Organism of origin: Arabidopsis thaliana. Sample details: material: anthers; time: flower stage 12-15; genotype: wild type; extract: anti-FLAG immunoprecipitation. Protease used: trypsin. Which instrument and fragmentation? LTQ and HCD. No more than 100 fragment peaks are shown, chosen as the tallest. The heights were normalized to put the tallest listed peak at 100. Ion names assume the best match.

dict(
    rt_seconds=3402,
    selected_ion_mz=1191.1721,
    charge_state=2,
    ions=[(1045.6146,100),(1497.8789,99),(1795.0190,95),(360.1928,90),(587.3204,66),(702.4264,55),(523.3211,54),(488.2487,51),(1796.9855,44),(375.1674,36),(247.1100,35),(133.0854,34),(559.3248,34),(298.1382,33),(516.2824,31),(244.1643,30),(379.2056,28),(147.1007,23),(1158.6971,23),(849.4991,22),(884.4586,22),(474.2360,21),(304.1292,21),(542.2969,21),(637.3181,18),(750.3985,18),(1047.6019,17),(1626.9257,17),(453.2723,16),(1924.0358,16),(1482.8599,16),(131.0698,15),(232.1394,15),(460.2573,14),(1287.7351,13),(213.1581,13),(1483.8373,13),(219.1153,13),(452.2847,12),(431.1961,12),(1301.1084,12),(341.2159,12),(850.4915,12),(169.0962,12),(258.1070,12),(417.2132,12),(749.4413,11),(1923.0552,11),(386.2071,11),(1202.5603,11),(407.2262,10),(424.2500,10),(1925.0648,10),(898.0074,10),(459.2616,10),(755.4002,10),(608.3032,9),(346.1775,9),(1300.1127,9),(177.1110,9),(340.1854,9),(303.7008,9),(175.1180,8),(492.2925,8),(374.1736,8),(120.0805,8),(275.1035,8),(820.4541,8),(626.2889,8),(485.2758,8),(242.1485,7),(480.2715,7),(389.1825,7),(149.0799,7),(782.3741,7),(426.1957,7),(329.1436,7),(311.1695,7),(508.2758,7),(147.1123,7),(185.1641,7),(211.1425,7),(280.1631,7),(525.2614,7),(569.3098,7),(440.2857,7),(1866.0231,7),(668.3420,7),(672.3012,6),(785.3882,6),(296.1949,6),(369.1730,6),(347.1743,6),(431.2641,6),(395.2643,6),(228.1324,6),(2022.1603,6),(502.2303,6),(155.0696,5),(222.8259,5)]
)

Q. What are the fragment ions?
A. 120.0805 imm. F; 169.0962 int. AP; 175.1180 y1; 185.1641 a2; 211.1425 int. PL; 213.1581 b2; 219.1153 int. VM(ox)-CO; 228.1324 int. VGA; 232.1394 y2; 247.1100 int. VM(ox); 296.1949 b3-CH4SO; 298.1382 int. PAE; 304.1292 int. M(ox)VG; 340.1854 int. EPL; 346.1775 int. VM(ox)V; 360.1928 b3; 369.1730 int. APAE; 375.1674 int. M(ox)VGA; 379.2056 y3; 395.2643 b4-CH4SO; 431.2641 a4; 452.2847 b5-CH4SO; 453.2723 int. PLEL; 459.2616 b4; 492.2925 y4; 508.2758 int. PAEPL; 516.2824 b5; 523.3211 b6-CH4SO; 559.3248 a6; 569.3098 b6-H2O; 587.3204 b6; 637.3181 int. PAEPLE; 702.4264 y6; 749.4413 y13++; 755.4002 b8; 820.4541 b9-CH4SO; 849.4991 y7; 884.4586 b9; 898.0074 y16++; 1045.6146 y9; 1158.6971 y10; 1287.7351 y11; 1497.8789 y13; 1626.9257 y14; 1795.0190 y16; 1866.0231 y17; 1923.0552 y18; 2022.1603 y19

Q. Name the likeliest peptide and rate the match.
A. {"LVM(ox)VGAPAEPLELPVFPLIFGR": 0.99}